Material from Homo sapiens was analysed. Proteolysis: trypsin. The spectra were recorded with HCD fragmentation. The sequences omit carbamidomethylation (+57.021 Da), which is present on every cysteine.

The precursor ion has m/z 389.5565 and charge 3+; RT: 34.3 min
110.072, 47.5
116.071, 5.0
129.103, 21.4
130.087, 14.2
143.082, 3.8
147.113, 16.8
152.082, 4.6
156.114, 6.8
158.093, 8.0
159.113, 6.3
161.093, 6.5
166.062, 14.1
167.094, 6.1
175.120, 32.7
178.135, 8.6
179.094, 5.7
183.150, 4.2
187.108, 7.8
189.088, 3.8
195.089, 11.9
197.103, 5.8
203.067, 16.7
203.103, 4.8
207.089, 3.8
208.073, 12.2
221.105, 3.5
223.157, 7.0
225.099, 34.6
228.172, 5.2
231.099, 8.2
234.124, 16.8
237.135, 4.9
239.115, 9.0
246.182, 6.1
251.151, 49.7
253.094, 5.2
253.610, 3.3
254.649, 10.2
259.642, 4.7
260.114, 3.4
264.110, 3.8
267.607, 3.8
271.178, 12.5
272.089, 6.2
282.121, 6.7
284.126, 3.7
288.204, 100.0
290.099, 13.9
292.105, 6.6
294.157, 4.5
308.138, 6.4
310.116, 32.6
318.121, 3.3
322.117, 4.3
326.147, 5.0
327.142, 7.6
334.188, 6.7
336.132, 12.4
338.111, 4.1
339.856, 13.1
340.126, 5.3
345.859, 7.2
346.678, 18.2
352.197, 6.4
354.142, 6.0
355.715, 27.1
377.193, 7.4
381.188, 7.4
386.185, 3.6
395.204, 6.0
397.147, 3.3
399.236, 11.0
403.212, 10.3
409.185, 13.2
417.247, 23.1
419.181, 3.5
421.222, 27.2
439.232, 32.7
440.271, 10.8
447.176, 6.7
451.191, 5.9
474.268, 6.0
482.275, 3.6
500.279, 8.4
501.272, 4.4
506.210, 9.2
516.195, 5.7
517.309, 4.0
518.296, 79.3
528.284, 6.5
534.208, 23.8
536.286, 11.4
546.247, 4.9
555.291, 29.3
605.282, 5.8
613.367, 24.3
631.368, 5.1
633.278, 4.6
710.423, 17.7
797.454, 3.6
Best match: LHTSPLTQ(deam)IR
Probability: 99%
Other contenders: none
PTMs: deamidation on Q8
Calculated mass: 1165.6455 Da
Precursor mass error: +1.8 ppm
Cleavages seen: 8 of 9
Order not shown by the fragments: L1-H2
Labelled peaks: 110.072 [Imm-H], 158.093 [y1-NH3], 161.093 [int. TS-CO], 175.120 [y1], 189.088 [int. TS], 203.103 [int. TQ(deam)-CO], 221.105 [int. HT-H2O], 223.157 [a2], 231.099 [int. TQ(deam)], 239.115 [int. HT], 251.151 [b2], 259.642 [b5-H2O++], 271.178 [y2-NH3], 288.204 [y2], 308.138 [int. HTS-H2O], 326.147 [int. HTS], 334.188 [b3-H2O], 352.197 [b3], 355.715 [y6-H2O++], 399.236 [y3-H2O], 417.247 [y3], 421.222 [b4-H2O], 439.232 [b4], 501.272 [y4-NH3], 518.296 [y4], 536.286 [b5], 613.367 [y5-H2O], 710.423 [y6-H2O], 797.454 [y7-H2O]